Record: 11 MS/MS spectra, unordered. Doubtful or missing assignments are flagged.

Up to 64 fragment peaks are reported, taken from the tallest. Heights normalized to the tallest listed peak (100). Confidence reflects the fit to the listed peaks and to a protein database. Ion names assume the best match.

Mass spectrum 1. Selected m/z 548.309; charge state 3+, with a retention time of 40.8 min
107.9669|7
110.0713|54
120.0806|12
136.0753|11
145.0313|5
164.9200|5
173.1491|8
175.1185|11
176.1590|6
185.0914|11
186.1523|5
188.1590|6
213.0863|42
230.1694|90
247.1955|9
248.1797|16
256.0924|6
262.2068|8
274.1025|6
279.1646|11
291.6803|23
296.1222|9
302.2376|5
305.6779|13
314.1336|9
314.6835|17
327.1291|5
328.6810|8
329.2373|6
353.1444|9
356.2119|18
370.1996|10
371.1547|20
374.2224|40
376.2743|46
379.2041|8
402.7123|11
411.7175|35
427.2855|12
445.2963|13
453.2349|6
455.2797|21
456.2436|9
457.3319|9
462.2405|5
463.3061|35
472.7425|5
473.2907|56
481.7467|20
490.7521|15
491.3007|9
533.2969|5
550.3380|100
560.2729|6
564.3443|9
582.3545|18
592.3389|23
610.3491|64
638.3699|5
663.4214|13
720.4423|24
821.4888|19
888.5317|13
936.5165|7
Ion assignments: none
Ranked matches: unidentified

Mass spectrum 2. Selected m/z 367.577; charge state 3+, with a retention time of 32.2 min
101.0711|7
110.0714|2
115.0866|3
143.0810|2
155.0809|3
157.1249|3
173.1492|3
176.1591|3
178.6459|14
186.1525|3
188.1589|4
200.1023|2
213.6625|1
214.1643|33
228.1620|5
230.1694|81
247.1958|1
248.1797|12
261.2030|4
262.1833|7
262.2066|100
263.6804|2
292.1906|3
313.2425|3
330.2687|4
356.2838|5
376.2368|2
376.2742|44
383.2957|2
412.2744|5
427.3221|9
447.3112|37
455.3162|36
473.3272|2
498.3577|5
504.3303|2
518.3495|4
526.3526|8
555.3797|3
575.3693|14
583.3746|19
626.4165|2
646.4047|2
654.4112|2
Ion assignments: {"376.2742": "y1 +K(tmt)", "447.3112": "y2 +A", "518.3495": "y3 +A", "575.3693": "y4 +G", "646.4047": "y5 +A", "455.3162": "b2 +K(tmt)P", "228.1620": "b2 2+", "526.3526": "b3 +A", "263.6804": "b3 2+", "583.3746": "b4 +G", "292.1906": "b4 2+", "654.4112": "b5 +A", "330.2687": "a1", "427.3221": "a2", "498.3577": "a3", "555.3797": "a4", "626.4165": "a5", "200.1023": "int AGA", "230.1694": "tag ion"}
Ranked matches:
1. K(tmt)PAGAAK(tmt) - 75%

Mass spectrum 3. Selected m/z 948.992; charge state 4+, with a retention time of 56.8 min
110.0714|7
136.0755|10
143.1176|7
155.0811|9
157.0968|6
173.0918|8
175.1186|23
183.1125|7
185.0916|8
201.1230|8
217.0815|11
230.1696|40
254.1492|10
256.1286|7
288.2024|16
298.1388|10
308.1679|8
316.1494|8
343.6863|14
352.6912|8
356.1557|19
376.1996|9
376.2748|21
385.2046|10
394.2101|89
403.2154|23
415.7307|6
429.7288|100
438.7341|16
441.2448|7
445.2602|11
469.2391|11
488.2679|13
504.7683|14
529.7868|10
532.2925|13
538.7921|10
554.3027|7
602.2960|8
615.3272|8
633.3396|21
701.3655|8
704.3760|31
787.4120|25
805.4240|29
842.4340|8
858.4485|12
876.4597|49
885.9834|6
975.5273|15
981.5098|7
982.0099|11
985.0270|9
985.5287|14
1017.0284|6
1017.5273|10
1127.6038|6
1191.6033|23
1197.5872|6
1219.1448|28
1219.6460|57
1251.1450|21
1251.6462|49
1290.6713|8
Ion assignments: {"175.1186": "y1 +R", "288.2024": "y2 +L", "981.5098": "y16 2+", "1017.0284": "y17 2+ +A", "1251.1450": "y22 2+", "445.2602": "b3 +(tmt)-SGA", "532.2925": "b4 +S", "633.3396": "b5 +T", "704.3760": "b6 +A", "805.4240": "b7 +T", "876.4597": "b8 +A", "975.5273": "b9 +V", "1191.6033": "b11 +TD", "1290.6713": "b12 +V", "985.0270": "y17-CH4SO 2+", "1219.1448": "y22-CH4SO 2+", "615.3272": "b5-H2O", "787.4120": "b7-H2O", "858.4485": "b8-H2O", "298.1388": "int VTD-H2O", "316.1494": "int VTD", "356.1557": "int PSGN", "469.2391": "int PSGNL", "230.1696": "tag ion", "982.0099": "y16 2+ isotope", "985.5287": "y17-CH4SO 2+ isotope", "1017.5273": "y17 2+ isotope", "1219.6460": "y22-CH4SO 2+ isotope", "1251.6462": "y22 2+ isotope"}
Ranked matches:
1. (tmt)-SGASTATAVTDVPSGNLAGAGEAGK(tmt)LEEVM(ox)QELR as its M+2 isotope - 90%
Bond coverage: 13 of 33

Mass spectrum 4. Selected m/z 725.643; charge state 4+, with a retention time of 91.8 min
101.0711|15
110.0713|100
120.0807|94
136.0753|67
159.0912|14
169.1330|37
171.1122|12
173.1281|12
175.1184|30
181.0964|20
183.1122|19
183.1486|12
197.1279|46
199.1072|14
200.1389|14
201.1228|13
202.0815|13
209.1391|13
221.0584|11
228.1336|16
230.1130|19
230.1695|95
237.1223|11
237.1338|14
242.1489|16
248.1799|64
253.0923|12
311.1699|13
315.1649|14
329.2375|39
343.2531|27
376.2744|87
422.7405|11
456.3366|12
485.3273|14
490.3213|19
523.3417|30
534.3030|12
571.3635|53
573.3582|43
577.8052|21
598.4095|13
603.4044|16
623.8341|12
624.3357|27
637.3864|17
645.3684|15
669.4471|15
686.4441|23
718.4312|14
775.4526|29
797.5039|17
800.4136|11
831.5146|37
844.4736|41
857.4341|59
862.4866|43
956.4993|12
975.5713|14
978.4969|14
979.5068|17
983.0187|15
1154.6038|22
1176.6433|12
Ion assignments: {"376.2744": "y1 +K(tmt)", "523.3417": "y2 +F", "637.3864": "y3 +N", "800.4136": "y4 +M(diox)", "857.4341": "y5 +G", "956.4993": "y6 +V", "1154.6038": "y8 +PT", "577.8052": "y8 2+", "343.2531": "b1 +(tmt)-L", "456.3366": "b2 +L", "571.3635": "b3 +D", "718.4312": "b4 +F", "775.4526": "b5 +G", "862.4866": "b6 +S", "975.5713": "b7 +L", "1176.6433": "b9 +SN", "844.4736": "b6-H2O", "315.1649": "int LSN", "101.0711": "imm(Q)", "120.0807": "imm(F)", "230.1695": "tag ion"}
Ranked matches:
1. (tmt)-LLDFGSLSNLQVTQPTVGM(diox)NFK(tmt) - 90%
Bond coverage: 15 of 21

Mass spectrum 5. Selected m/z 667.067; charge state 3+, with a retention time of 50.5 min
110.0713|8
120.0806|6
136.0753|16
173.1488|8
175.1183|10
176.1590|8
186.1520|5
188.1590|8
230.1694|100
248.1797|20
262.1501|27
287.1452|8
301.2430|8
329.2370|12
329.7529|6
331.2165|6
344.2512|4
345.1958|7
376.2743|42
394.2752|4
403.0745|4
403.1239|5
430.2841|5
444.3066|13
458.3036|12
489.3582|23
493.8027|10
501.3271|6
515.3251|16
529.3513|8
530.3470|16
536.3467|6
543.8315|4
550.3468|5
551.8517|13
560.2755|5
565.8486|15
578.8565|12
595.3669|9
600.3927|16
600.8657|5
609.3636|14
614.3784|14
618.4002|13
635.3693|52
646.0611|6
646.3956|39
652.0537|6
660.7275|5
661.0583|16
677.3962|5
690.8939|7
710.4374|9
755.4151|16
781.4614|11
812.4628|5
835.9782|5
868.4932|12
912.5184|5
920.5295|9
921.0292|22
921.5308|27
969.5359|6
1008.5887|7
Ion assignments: {"376.2743": "y1 +K(tmt)", "489.3582": "y2 +I", "618.4002": "y3 +E", "781.4614": "y4 +Y", "868.4932": "y5 +S", "969.5359": "y6 +T", "329.2370": "b1 +(tmt)-V", "394.2752": "b3 2+ +K(tmt)T", "458.3036": "b4 2+ +Q", "515.3251": "b5 2+ +N", "565.8486": "b6 2+ +T", "609.3636": "b7 2+ +S", "690.8939": "b8 2+ +Y", "755.4151": "b9 2+ +E", "600.3927": "y3-H2O", "301.2430": "a1", "660.7275": "precursor-H2O 3+", "661.0583": "precursor-NH3 3+", "136.0753": "imm(Y)", "230.1694": "tag ion"}
Ranked matches:
1. (tmt)-VK(tmt)TQNTSYEIK(tmt) as its M+1 isotope - 98%
Bond coverage: 9 of 10

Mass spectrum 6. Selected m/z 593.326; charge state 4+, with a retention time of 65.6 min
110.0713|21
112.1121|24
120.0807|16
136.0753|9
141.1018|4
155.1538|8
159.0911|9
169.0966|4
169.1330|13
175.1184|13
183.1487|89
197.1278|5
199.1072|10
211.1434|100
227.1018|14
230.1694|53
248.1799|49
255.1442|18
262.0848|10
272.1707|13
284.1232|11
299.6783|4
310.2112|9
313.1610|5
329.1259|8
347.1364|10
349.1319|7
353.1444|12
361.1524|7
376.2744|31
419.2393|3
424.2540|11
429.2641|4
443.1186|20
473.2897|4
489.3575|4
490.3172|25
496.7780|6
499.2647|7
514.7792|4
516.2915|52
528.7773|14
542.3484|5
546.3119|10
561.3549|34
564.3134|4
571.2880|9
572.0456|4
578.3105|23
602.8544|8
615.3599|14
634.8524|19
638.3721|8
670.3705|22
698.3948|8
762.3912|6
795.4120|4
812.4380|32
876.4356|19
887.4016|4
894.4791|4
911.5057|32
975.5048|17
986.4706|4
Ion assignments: {"376.2744": "y1 +K(tmt)", "490.3172": "y2 +N", "561.3549": "y3 +A", "528.7773": "b6 2+", "578.3105": "b7 2+ +V", "634.8524": "b8 2+ +L", "670.3705": "b9 2+ +A", "473.2897": "y2-NH3", "120.0807": "imm(F)", "230.1694": "tag ion"}
Ranked matches:
1. (tmt)-RFM(ox)QTFVLAPEGSVANK(tmt) as its M+1 isotope - 80%

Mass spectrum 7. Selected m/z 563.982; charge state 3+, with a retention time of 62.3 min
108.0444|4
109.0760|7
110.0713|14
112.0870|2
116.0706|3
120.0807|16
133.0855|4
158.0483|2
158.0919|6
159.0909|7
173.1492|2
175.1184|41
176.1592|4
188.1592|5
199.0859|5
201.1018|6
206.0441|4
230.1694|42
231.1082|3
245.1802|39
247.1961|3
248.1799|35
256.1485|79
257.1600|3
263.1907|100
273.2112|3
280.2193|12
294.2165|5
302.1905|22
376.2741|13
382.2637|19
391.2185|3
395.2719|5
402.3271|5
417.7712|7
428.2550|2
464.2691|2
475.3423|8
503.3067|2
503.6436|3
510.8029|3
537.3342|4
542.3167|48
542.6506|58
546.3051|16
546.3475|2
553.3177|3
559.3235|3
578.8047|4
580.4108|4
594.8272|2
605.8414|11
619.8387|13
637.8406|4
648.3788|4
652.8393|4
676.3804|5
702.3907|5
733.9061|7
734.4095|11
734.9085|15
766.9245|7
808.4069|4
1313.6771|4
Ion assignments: {"175.1184": "y1 +R", "648.3788": "y6", "808.4069": "y7 +C(cam)", "294.2165": "b1 2+ +(tmt)-K(tmt)", "158.0919": "y1-NH3", "257.1600": "y2-NH3", "542.3167": "precursor-CH4SO 3+", "112.0870": "imm(R-NH3)", "120.0807": "imm(F)", "230.1694": "tag ion", "542.6506": "precursor-CH4SO 3+ isotope"}
Ranked matches:
1. (tmt)-K(tmt)M(ox)FC(cam)GGFLVR as its M+1 isotope - 65%

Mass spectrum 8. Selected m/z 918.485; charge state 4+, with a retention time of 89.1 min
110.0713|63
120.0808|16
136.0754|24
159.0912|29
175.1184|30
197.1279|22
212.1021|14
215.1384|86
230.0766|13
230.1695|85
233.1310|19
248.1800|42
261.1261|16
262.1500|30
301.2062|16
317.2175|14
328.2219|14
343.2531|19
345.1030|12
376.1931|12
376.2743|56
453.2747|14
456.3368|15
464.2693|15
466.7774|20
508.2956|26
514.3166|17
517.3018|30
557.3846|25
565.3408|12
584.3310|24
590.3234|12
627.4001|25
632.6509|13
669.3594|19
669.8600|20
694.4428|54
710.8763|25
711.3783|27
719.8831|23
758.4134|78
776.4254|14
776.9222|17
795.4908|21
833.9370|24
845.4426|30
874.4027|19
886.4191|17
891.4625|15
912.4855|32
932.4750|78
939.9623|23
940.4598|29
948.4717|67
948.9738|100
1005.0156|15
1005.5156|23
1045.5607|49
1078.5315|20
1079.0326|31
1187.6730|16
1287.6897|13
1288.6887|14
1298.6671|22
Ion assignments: {"175.1184": "y1 +R", "262.1500": "y2 +S", "376.1931": "y3 +N", "590.3234": "y5 +TL", "758.4134": "y7 +PA", "845.4426": "y8 +S", "932.4750": "y9 +S", "1045.5607": "y10 +L", "343.2531": "b1 +(tmt)-I", "719.8831": "b11 2+", "948.4717": "b15 2+", "1078.5315": "b17 2+ +M(ox)L", "710.8763": "b11-H2O 2+", "939.9623": "b15-NH3 2+", "345.1030": "int DND", "110.0713": "imm(H)", "120.0808": "imm(F)", "230.1695": "tag ion", "711.3783": "b11-H2O 2+ isotope", "940.4598": "b15-NH3 2+ isotope", "948.9738": "b15 2+ isotope", "1079.0326": "b17 2+ isotope"}
Ranked matches:
1. (tmt)-ITHPNFNGNTLDNDIM(ox)LIK(tmt)LSSPATLNSR - 90%
Bond coverage: 12 of 28

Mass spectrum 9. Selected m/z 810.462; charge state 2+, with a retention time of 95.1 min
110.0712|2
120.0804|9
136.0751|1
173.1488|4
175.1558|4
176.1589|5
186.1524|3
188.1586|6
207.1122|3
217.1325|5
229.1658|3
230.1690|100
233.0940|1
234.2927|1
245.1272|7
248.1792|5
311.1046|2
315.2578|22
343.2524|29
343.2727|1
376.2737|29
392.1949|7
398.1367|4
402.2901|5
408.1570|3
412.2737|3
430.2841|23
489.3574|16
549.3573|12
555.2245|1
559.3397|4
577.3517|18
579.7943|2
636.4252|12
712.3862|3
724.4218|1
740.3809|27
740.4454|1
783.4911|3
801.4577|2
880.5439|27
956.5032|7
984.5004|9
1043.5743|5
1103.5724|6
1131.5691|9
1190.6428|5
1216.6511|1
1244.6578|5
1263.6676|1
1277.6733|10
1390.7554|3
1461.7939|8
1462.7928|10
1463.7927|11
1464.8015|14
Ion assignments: {"376.2737": "y1 +K(tmt)", "489.3574": "y2 +L", "636.4252": "y3 +F", "783.4911": "y4 +F", "880.5439": "y5 +P", "1043.5743": "y6 +M(diox)", "1190.6428": "y7 +F", "1277.6733": "y8 +S", "343.2524": "b1 +(tmt)-L", "430.2841": "b2 +S", "577.3517": "b3 +F", "740.3809": "b4 +M(diox)", "984.5004": "b6 +PF", "1131.5691": "b7 +F", "1244.6578": "b8 +L", "412.2737": "b2-H2O", "559.3397": "b3-H2O", "315.2578": "a1", "402.2901": "a2", "549.3573": "a3", "712.3862": "a4", "956.5032": "a6", "1103.5724": "a7", "1216.6511": "a8", "801.4577": "precursor-H2O 2+", "217.1325": "int PF-CO", "245.1272": "int PF", "311.1046": "int FM(diox)", "392.1949": "int PFF", "398.1367": "int SFM(diox)", "408.1570": "int FM(diox)P", "555.2245": "int FM(diox)PF", "120.0804": "imm(F)", "230.1690": "tag ion"}
Ranked matches:
1. (tmt)-LSFM(diox)PFFLK(tmt) - 90%
Bond coverage: 8 of 8

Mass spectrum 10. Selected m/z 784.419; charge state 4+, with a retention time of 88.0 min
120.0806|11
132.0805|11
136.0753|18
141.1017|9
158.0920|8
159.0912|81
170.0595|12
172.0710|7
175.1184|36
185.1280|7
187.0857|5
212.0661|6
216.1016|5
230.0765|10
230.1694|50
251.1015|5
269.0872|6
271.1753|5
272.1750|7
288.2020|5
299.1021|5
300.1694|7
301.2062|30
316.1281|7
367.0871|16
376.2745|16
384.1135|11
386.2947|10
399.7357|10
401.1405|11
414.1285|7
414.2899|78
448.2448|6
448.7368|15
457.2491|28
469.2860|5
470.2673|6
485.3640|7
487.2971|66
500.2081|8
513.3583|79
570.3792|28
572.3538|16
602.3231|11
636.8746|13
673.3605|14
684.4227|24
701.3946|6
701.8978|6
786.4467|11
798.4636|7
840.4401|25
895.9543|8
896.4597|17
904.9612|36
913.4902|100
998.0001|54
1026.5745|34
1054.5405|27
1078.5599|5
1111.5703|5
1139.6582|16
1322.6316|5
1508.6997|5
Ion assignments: {"175.1184": "y1 +R", "288.2020": "y2 +L", "487.2971": "y4 +QA", "602.3231": "y5 +D", "673.3605": "y6 +A", "786.4467": "y7 +L", "572.3538": "y8 2+ +K(tmt)", "636.8746": "y9 2+ +E", "701.3946": "y10 2+ +E", "840.4401": "y12 2+ +DY", "904.9612": "y13 2+ +E", "998.0001": "y14 2+ +W", "1054.5405": "y15 2+ +L", "301.2062": "b1 +(tmt)-A", "414.2899": "b2 +I", "513.3583": "b3 +V", "570.3792": "b4 +G", "684.4227": "b5 +N", "798.4636": "b6 +N", "913.4902": "b7 +D", "1026.5745": "b8 +L", "1139.6582": "b9 +L", "158.0920": "y1-NH3", "271.1753": "y2-NH3", "469.2860": "y4-H2O", "470.2673": "y4-NH3", "895.9543": "y13-H2O 2+", "896.4597": "b7-NH3", "386.2947": "a2", "485.3640": "a3", "172.0710": "int GN", "185.1280": "int LA", "230.0765": "int ND", "272.1750": "int LW-CO", "300.1694": "int LW", "316.1281": "int WE", "401.1405": "int GNND", "136.0753": "imm(Y)", "159.0912": "imm(W)", "230.1694": "tag ion", "701.8978": "y10 2+ isotope"}
Ranked matches:
1. (tmt)-AIVGNNDLLWEDYEEK(tmt)LADQALR as its M+1 isotope - 99%
Bond coverage: 20 of 22

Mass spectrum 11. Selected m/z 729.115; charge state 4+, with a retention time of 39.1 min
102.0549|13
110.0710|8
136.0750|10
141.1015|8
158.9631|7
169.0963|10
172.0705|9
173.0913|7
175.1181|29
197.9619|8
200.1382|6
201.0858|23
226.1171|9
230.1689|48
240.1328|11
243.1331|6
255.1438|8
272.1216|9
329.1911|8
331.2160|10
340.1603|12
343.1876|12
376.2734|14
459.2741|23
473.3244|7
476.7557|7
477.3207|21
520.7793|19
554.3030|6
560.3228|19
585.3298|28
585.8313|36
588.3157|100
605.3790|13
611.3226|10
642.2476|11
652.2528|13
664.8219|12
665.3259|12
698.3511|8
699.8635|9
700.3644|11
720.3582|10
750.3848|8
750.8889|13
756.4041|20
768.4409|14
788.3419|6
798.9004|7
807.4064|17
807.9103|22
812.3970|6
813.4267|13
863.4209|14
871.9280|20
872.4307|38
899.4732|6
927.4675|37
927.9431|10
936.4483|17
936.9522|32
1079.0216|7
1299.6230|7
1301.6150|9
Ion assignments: {"175.1181": "y1 +R", "329.1911": "y3 +GP", "554.3030": "y5 +PQ", "611.3226": "y6 +G", "698.3511": "y7 +S", "812.3970": "y8 +N", "585.3298": "y9 2+ +K(tmt)", "699.8635": "y11 2+ +ND", "750.3848": "y12 2+ +T", "807.4064": "y13 2+ +N", "871.9280": "y14 2+ +E", "936.4483": "y15 2+ +E", "331.2160": "b1 +(tmt)-T", "459.2741": "b2 +Q", "588.3157": "b3 +E", "756.4041": "b5 +PA", "813.4267": "b6 +G", "927.4675": "b7 +N", "255.1438": "y2-NH3", "798.9004": "y13-NH3 2+", "863.4209": "y14-NH3 2+", "927.9431": "y15-NH3 2+", "560.3228": "a3", "899.4732": "a7", "141.1015": "int PA-CO", "169.0963": "int PA", "172.0705": "int GN", "226.1171": "int PQ", "243.1331": "int LE", "340.1603": "int PAGN", "102.0549": "imm(E)", "230.1689": "tag ion", "585.8313": "y9 2+ isotope", "700.3644": "y11 2+ isotope", "750.8889": "y12 2+ isotope", "807.9103": "y13 2+ isotope", "872.4307": "y14 2+ isotope", "936.9522": "y15 2+ isotope"}
Ranked matches:
1. (tmt)-TQEPAGNLEENTNDK(tmt)NSGPQGPR as its M+2 isotope - 95%
Bond coverage: 18 of 22

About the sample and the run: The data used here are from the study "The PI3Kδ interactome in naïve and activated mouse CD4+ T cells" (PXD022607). Sample from Mus musculus. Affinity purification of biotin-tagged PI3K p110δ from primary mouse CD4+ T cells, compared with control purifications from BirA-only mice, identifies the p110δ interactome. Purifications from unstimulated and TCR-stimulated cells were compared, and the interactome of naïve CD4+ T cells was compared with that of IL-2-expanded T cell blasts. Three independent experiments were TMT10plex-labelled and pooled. Experimental condition: material: CD4+ T cell blasts; extract: streptavidin affinity purification; mixed: p110δ-AviTag vs control pull-down, unstimulated vs TCR-stimulated. For digestion, trypsin was used. Instrument: Q Exactive Plus; fragmentation: HCD.